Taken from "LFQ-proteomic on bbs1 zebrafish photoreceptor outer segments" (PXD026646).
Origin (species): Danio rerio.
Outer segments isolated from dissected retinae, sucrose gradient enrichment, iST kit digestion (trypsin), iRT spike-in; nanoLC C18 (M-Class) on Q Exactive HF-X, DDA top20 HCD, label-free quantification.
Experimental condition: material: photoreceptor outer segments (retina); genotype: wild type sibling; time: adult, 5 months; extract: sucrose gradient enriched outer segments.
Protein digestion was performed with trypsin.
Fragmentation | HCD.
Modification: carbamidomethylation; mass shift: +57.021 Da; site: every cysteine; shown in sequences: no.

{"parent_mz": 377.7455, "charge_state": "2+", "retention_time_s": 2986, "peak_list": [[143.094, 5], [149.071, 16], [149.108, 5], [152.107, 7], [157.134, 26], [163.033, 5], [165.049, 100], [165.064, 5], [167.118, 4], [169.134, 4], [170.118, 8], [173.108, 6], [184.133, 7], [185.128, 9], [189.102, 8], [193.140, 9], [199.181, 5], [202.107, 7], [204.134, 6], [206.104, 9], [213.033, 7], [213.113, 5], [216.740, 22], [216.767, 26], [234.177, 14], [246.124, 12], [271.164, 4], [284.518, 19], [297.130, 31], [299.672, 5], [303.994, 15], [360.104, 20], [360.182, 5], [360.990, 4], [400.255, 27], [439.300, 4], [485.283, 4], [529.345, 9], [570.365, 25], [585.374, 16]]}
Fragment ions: y2 = 204.13, y4 = 400.26, y6 = 570.37, b2 = 185.13, b2-H2O = 167.12, a2 = 157.13
Candidate: ALGLPVGK
Posterior probability: 90%
Alternatives: none
Molecular formula: C35H63N9O9; Theoretical neutral mass: 753.4749 Da; Share of listed intensity explained: 18%; Cleavages seen: 3 of 7; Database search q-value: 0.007; Residues whose order the peaks leave open: A1-L2, G3-L4, P5-V6, G7-K8